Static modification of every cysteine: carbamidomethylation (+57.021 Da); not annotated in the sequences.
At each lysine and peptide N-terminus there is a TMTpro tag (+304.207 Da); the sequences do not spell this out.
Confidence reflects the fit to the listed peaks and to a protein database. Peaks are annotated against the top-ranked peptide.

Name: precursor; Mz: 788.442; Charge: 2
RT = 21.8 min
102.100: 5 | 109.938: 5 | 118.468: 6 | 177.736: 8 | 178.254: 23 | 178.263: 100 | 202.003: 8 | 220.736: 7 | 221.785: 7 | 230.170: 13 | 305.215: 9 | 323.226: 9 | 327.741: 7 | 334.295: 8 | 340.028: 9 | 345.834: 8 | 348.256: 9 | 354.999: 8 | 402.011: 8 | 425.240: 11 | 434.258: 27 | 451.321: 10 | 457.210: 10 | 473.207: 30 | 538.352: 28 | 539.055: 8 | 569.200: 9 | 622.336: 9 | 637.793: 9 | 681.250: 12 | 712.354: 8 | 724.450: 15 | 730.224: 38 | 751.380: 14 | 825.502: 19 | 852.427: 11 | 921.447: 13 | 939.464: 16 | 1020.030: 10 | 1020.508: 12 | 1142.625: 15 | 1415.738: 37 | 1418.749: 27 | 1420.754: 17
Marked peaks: [(305.215, "whole tag"), (434.258, "b1"), (451.321, "y1"), (538.352, "y2"), (622.336, "b3"), (724.450, "y4"), (751.380, "b4"), (825.502, "y5"), (852.427, "b5"), (921.447, "b6-H2O"), (939.464, "b6"), (1142.625, "y8")]
Proposed peptide: ETSETSVSK 0.99
Theoretical neutral mass: 1574.8649 Da; Share of listed intensity explained: 28%; Bond coverage: 7 of 8; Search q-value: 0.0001; Protein: Nascent polypeptide-associated complex subunit alpha, muscle-specific form (Naca, P70670); Position in protein: 1702-1710; Observed mass: 1574.869 Da; Stretches of unproven order: T2-S3

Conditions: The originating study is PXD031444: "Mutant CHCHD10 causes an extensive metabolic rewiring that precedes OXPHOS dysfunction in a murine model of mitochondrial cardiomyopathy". The biological material was derived from Mus musculus. Recorded for this sample: material: heart. Enzyme: trypsin. Instrument: Orbitrap Fusion Lumos (fragmentation by HCD).